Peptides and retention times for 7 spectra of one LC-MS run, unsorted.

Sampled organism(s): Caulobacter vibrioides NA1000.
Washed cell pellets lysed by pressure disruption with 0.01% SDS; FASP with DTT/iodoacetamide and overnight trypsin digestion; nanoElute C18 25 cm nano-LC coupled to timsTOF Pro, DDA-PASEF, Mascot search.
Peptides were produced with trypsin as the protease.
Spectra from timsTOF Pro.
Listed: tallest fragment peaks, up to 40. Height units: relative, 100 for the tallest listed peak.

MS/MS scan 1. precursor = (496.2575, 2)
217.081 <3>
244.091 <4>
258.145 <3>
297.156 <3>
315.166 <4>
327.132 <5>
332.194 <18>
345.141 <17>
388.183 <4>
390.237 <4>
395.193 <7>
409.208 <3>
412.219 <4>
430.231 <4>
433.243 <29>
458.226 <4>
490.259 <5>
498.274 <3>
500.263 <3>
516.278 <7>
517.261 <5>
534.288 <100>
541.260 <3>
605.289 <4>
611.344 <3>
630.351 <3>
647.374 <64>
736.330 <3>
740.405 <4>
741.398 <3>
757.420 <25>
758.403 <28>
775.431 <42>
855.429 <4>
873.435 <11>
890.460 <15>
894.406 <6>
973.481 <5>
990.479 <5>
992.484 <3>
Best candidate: TDQITTGQK
P(correct): 99%
Alternative assignments: -
Interpreted peaks:
332.19	y3
433.24	y4
534.29	y5
647.37	y6
775.43	y7
890.46	y8
217.08	b2
345.14	b3
458.23	b4
258.15	y2-NH3
315.17	y3-NH3
516.28	y5-H2O
517.26	y5-NH3
630.35	y6-NH3
757.42	y7-H2O
758.40	y7-NH3
873.44	y8-NH3
327.13	b3-H2O
541.26	b5-H2O
430.23	a4
244.09	internal DQ
388.18	internal TTGQ
RT: 13.3 min

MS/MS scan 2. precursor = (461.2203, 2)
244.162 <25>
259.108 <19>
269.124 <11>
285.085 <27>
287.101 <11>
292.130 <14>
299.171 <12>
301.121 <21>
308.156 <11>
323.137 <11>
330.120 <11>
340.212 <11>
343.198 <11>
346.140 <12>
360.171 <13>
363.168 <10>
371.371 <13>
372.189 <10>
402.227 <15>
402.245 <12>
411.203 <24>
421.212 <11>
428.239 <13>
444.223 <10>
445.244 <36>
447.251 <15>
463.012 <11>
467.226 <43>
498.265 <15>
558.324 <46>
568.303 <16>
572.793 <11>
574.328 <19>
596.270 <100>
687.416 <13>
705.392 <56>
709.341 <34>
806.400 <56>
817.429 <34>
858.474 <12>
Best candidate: DPLEYER
P(correct): 98%
Alternative assignments: -
Interpreted peaks:
467.23	y3
596.27	y4
709.34	y5
806.40	y6
308.16	b3-H2O
Further peaks fit a co-eluting peptide: NTFINSPK, charge 2, m/z 460.75; its peaks: b3 363.17, y4 445.24, y5 558.32, y6 705.39
RT: 22.5 min

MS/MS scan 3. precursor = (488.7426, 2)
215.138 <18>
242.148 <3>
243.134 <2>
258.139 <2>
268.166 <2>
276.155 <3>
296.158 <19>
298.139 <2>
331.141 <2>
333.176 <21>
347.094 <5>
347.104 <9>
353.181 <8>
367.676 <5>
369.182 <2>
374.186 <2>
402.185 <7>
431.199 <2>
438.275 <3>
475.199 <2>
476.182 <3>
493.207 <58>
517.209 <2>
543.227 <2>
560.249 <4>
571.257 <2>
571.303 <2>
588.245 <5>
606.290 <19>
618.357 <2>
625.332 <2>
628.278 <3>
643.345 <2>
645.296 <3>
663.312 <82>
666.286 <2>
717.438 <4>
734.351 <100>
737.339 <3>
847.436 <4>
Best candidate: ELAGLC(cam)GEK
P(correct): 99%
Alternative assignments: -
Interpreted peaks:
276.16	y2
333.18	y3
493.21	y4
606.29	y5
663.31	y6
734.35	y7
367.68	y7++
847.44	y8
243.13	b2
475.20	y4-H2O
476.18	y4-NH3
645.30	y6-H2O
296.16	b3-H2O
353.18	b4-H2O
215.14	a2
242.15	internal LAG
331.14	internal GLC(cam)
347.10	internal C(cam)GE
RT: 23.2 min

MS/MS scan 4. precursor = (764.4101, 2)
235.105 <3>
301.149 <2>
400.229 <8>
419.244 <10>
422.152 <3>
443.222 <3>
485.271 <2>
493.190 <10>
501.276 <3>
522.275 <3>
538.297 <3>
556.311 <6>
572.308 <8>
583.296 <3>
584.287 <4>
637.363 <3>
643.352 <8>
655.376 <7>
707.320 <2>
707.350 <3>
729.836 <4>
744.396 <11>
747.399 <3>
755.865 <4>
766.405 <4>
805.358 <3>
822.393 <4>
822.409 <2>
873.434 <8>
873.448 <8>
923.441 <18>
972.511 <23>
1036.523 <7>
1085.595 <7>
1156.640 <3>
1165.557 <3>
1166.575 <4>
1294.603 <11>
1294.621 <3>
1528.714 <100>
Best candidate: AATQALVETAATGPAR
P(correct): 99%
Alternative assignments: -
Interpreted peaks:
400.23	y4
501.28	y5
572.31	y6
643.35	y7
744.40	y8
873.45	y9
972.51	y10
1085.60	y11
1156.64	y12
443.22	b5
556.31	b6
655.38	b7
538.30	b6-H2O
637.36	b7-H2O
766.41	b8-H2O
301.15	internal ATQ
RT: 28.7 min

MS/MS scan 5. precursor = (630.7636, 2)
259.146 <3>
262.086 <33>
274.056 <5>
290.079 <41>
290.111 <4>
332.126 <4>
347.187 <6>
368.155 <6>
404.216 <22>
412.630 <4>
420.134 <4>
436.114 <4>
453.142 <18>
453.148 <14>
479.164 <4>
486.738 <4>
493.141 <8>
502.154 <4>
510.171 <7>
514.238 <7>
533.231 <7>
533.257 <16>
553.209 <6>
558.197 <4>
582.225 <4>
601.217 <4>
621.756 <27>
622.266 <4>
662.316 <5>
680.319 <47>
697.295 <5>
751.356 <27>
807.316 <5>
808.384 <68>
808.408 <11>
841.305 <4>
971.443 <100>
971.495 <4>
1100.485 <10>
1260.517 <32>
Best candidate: C(cam)EYGAFEGAEK
P(correct): 99%
Alternative assignments: -
Interpreted peaks:
347.19	y3
404.22	y4
533.26	y5
680.32	y6
751.36	y7
808.38	y8
971.44	y9
1100.49	y10
290.08	b2
453.14	b3
510.17	b4
662.32	y6-H2O
262.09	a2
621.76	precursor-H2O++
1260.52	precursor
RT: 24.0 min

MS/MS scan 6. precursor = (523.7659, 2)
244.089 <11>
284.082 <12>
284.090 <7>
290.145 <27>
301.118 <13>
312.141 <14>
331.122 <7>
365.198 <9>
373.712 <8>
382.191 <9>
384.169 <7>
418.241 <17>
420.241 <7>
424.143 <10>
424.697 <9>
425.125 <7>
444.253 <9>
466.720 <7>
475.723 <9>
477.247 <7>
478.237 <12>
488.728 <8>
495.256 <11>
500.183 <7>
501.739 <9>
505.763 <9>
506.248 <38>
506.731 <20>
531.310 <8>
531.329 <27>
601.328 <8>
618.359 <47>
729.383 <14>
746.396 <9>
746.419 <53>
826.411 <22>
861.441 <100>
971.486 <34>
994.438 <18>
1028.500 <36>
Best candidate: GQDQSLKDR
P(correct): 99%
Alternative assignments: -
Interpreted peaks:
290.15	y2
418.24	y3
531.33	y4
618.36	y5
746.42	y6
373.71	y6++
861.44	y7
495.26	y8++
301.12	b3
601.33	y5-NH3
729.38	y6-NH3
365.20	y6-NH3++
971.49	y8-H2O
284.09	b3-NH3
RT: 10.6 min

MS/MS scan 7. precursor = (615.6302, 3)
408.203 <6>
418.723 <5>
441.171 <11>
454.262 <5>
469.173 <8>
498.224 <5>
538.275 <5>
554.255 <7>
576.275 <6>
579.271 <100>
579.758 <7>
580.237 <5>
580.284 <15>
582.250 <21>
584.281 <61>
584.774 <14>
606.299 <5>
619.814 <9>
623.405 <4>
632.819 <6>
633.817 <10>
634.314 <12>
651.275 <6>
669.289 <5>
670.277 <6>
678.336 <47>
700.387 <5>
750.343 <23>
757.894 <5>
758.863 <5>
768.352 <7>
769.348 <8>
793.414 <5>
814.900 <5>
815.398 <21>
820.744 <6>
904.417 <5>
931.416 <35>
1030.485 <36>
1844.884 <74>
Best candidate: SEDHLSVYVHVPFC(cam)R
P(correct): 99%
Alternative assignments: -
Interpreted peaks:
579.27	y4
678.34	y5
815.40	y6
408.20	y6++
814.90	y13++
469.17	b4
582.25	b5
669.29	b6
768.35	b7
931.42	b8
1030.49	b9
584.28	b10++
633.82	b11++
580.28	y9-NH3++
651.28	b6-H2O
750.34	b7-H2O
441.17	a4
554.26	a5
1844.88	precursor
634.31	b11++ M+1
RT: 36.1 min